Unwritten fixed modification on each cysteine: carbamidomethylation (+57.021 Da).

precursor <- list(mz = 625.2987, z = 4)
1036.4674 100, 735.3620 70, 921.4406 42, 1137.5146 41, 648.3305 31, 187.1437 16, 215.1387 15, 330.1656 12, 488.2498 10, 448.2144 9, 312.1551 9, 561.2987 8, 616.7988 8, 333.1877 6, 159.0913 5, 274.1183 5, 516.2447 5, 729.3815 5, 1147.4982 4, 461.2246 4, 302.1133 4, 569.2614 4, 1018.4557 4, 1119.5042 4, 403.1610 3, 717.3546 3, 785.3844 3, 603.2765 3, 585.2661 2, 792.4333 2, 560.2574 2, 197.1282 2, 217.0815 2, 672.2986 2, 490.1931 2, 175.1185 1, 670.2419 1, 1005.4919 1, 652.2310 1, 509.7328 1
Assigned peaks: y9 at 1005.4919; y13 2+ at 729.3815; b7 at 670.2419; y14-NH3 2+ at 785.3844; b7-H2O at 652.2310
First choice: GHDEGSSLEEPLIESSEVADNRK, tentative, 60%

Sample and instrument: The biological material was derived from Homo sapiens. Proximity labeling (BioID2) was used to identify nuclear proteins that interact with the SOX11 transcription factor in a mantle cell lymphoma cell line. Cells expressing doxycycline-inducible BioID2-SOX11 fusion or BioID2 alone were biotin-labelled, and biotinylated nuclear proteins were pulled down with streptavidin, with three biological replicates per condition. Sample conditions: strain: JVM2; material: nuclear protein extract; genotype: BioID2-SOX11 fusion; treatment: doxycycline 0.1 ug/mL and biotin 50 uM; time: 24 h; extract: streptavidin pull-down of biotinylated proteins. The enzyme used for digestion was trypsin. Acquisition: HCD on Orbitrap Fusion Lumos.